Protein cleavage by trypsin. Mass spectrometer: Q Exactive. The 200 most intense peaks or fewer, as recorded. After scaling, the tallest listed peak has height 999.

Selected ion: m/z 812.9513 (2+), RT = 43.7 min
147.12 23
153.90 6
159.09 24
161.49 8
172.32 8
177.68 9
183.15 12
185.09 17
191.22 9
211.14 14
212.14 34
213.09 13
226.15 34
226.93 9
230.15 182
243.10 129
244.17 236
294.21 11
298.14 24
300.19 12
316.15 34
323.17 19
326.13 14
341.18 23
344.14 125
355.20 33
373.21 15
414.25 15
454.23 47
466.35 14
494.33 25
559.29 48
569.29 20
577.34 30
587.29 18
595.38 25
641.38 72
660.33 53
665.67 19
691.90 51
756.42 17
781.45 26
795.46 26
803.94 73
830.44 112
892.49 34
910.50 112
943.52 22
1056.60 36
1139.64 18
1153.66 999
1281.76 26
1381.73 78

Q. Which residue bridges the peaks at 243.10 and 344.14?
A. Delta = 101.04; match: threonine (T) (residue mass 101.05).

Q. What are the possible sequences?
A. (+42.01)-AETKPLIGLTWEPK (high)

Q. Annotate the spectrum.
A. imm(W) 159.09; int. PL-CO 183.15; int. PL 211.14; int. TK-H2O 212.14; y2-H2O 226.15; int. TK 230.15; b2 243.10; y2 244.17; a3 316.15; b3-H2O 326.13; b3 344.14; y3-H2O 355.20; y3 373.21; b4-H2O 454.23; int. PLIGL 494.33; y4 559.29; b5 569.29; y10++ 577.34; int. PLIGLT 595.38; y11++ 641.38; y5 660.33; y12++ 691.90; y13++ 756.42; b7 795.46; precursor-H2O++ 803.94; y7 830.44; y8 943.52; y9 1056.60; y10 1153.66; y11 1281.76; b12 1381.73

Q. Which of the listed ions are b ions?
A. b2, b3, b5, b7 and b12.